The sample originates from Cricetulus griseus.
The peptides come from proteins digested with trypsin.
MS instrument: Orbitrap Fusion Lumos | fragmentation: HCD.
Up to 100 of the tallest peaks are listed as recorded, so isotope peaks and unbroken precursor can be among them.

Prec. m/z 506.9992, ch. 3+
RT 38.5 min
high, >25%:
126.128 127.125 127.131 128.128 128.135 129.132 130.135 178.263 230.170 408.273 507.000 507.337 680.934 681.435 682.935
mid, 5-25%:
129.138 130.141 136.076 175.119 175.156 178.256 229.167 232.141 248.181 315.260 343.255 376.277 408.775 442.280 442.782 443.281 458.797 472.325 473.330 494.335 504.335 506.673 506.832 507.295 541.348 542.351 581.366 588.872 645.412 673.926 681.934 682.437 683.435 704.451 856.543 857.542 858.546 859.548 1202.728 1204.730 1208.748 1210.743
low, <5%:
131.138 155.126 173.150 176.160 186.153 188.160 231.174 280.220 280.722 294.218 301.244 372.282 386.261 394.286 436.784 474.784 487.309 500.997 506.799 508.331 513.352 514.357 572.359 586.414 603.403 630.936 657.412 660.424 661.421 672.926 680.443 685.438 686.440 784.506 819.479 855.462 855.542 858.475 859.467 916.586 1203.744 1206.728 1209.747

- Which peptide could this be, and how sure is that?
  [+229.1629]-IK[+229.1629]DTVQK[+229.1629]
Assignment confidence: 0.99

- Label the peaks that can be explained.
  126.128 (tag reporter), 127.125 (tag reporter), 127.131 (tag reporter), 128.128 (tag reporter), 128.135 (tag reporter), 129.132 (tag reporter), 129.138 (tag reporter), 130.135 (tag reporter), 130.141 (tag reporter), 131.138 (tag reporter), 230.170 (tag ion), 231.174 (tag ion isotope), 315.260 (a1), 343.255 (b1), 376.277 (y1), 408.273 (b3++), 408.775 (b3++ isotope), 458.797 (b4++), 487.309 (y2-NH3), 500.997 (precursor-H2O+++), 504.335 (y2), 507.000 (precursor+++), 507.337 (precursor+++ isotope), 572.359 (b6++), 588.872 (y6++), 603.403 (y3), 686.440 (y4-H2O), 704.451 (y4), 819.479 (y5), 916.586 (b4)

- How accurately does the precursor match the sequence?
  A theoretical m/z of 506.9989 puts the error at +0.5 ppm.

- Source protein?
  Protein RMD5-like B (I79_004350, G3H2E0), residues 372 to 378; number of other genes with the same peptide: 3.

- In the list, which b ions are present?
  b1, b3, b4 and b6.

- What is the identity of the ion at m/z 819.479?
  m/z 819.479 represents y5, namely the last 5 residues (DTVQK), charge 1+.